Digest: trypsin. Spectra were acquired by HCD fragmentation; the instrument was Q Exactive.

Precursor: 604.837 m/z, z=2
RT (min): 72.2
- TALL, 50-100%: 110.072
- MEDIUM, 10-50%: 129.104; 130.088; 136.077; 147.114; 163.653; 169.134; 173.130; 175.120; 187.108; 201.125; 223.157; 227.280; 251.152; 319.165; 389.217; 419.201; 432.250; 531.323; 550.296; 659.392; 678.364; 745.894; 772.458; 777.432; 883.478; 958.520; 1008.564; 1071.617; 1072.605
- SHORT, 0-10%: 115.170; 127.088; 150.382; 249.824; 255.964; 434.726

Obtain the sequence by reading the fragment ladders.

The uncharged mass of the precursor at m/z 604.837 (2+) is 1207.659 Da.

y ions read from the C-terminal end; the starting point is water plus a proton (19.018):
y1 147.114: +128.096 = K
y3 319.165: +172.051 = a gap that could be D + G
y4 432.250: +113.085 = L/I
y5 531.323: +99.073 = V
y7 772.458: +241.135 = a gap that could be L/I + Q
y8 958.520: +186.062 = E(+57.02)
y9 1071.617: +113.097 = L/I
Step from the final y ion to the whole peptide (MH+): 137.05 = H

b ladder (N-terminus first), start = proton (1.007):
b2 251.152: +250.145 = a gap that could be H + L/I
b4 550.296: +299.144 = a gap that could be L/I + W
b5 678.364: +128.068 = Q
b6 777.432: +99.068 = V

From b 550.296, y 772.458 and the neutral mass: 113.08 = L/I

From these steps alone: HLE(+57.02)LQVL[172.051]K. L = Leu or Ile.

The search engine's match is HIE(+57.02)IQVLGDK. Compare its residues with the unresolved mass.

- GD: calculated 172.048, observed 172.051
Whole peptide: calculated 1207.656 Da, measured 1207.659.

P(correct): 90%
Fragment assignments:
- 147.11: y1
- 319.17: y3
- 432.25: y4
- 531.32: y5
- 772.46: y7
- 958.52: y8
- 1071.62: y9
- 251.15: b2
- 550.30: b4
- 678.36: b5
- 777.43: b6
- 389.22: b6 2+
- 129.10: y1-H2O
- 130.09: y1-NH3
- 419.20: b3-H2O
- 223.16: a2
- 110.07: immonium H